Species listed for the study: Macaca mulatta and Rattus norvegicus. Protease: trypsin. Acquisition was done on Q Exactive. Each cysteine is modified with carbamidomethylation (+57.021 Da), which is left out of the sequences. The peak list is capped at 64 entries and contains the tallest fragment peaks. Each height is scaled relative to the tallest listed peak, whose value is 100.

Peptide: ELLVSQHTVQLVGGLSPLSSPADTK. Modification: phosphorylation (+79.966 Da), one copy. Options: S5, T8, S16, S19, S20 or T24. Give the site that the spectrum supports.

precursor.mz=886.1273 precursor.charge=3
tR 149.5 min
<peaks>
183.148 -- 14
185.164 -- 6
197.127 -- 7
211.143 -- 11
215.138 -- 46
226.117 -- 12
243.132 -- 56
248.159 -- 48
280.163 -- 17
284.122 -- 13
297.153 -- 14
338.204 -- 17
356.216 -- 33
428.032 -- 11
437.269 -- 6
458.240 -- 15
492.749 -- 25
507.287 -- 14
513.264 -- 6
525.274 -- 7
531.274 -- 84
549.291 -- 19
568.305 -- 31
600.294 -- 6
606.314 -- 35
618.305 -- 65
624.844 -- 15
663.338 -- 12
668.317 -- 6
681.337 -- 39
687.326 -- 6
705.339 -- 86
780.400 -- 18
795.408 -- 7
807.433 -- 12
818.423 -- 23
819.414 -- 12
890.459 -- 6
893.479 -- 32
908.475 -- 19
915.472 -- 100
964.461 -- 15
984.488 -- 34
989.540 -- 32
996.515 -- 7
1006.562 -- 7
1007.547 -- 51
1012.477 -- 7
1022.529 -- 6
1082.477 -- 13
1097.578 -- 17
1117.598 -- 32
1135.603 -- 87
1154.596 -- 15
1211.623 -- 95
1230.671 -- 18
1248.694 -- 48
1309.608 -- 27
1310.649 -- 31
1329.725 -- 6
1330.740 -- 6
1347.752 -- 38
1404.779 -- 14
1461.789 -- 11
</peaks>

y7 at 705.339, y8 at 818.423 and y9 at 915.472 can be explained by S16 but not by S19. The evidence from y6 at 618.305, y7 at 705.339 and y9 at 915.472 fits S16 and not S20. Judged by b9 at 1007.547, b10 at 1135.603 and b11 at 1248.694, the fit is to S16 and not to T8. ELLVSQHTVQLVGGLS(+79.97)PLSSPADTK, with S16 as the site.

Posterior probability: 99%
Explained peaks: 183.148 = int(PL-CO) | 211.143 = int(PL) | 215.138 = a2 | 243.132 = b2 | 248.159 = y2 | 284.122 = int(PAD) | 338.204 = b3-H2O | 356.216 = b3 | 437.269 = b4-H2O | 458.240 = y9(2+) | 492.749 = y10-H3PO4(2+) | 513.264 = y5-H2O | 531.274 = y5 | 549.291 = y11-H3PO4(2+) | 568.305 = b10(2+) | 600.294 = y6-H2O | 606.314 = y13-H3PO4(2+) | 618.305 = y6 | 624.844 = b11(2+) | 687.326 = y7-H2O | 705.339 = y7 | 807.433 = b7 | 818.423 = y8 | 890.459 = b8-H2O | 908.475 = b8 | 915.472 = y9 | 984.488 = y10-H3PO4 | 989.540 = b9-H2O | 1007.547 = b9 | 1082.477 = y10 | 1097.578 = y11-H3PO4 | 1117.598 = b10-H2O | 1135.603 = b10 | 1154.596 = y12-H3PO4 | 1211.623 = y13-H3PO4 | 1230.671 = b11-H2O | 1248.694 = b11 | 1309.608 = y13 | 1330.740 = b12-NH3 | 1347.752 = b12 | 1404.779 = b13 | 1461.789 = b14